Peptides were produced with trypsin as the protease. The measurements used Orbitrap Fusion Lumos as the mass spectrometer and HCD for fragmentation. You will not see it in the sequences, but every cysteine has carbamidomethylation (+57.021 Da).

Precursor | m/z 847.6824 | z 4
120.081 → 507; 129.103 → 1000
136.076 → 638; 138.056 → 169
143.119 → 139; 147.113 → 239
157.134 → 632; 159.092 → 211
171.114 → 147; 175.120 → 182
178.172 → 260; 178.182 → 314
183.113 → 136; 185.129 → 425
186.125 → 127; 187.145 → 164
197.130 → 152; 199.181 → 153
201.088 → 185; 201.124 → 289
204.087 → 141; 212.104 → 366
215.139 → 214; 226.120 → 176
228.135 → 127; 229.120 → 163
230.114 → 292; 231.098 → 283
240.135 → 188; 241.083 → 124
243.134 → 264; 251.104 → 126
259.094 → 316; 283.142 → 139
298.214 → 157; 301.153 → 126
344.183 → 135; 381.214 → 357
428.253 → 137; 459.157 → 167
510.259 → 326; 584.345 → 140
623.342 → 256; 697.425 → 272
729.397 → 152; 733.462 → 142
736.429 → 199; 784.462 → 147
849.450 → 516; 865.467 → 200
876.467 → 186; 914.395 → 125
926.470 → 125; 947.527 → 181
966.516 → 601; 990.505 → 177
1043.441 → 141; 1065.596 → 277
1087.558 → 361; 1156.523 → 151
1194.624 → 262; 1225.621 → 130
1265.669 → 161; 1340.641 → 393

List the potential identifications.
AIIEGTKAYYDDPNGTALTQAEVTELIEYAK [99%]

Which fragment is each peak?
147.113 [y1], 381.214 [y3], 510.259 [y4], 623.342 [y5], 736.429 [y6], 865.467 [y7], 966.516 [y8], 1065.596 [y9], 1194.624 [y10], 1265.669 [y11], 185.129 [b2], 298.214 [b3], 784.462 [b8], 947.527 [b9], 1225.621 [b11], 1340.641 [b12], 129.103 [y1-H2O], 201.124 [y2-NH3], 157.134 [a2], 212.104 [int(GTA-H2O)], 230.114 [int(GTA)], 283.142 [int(TQA-H2O)], 301.153 [int(TQA)], 344.183 [int(TEL)], 136.076 [Y immonium]

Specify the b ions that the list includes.
b2, b3, b8, b9, b11 and b12.

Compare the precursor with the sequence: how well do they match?
Calculation gives m/z 847.6765, hence an error of +6.9 ppm.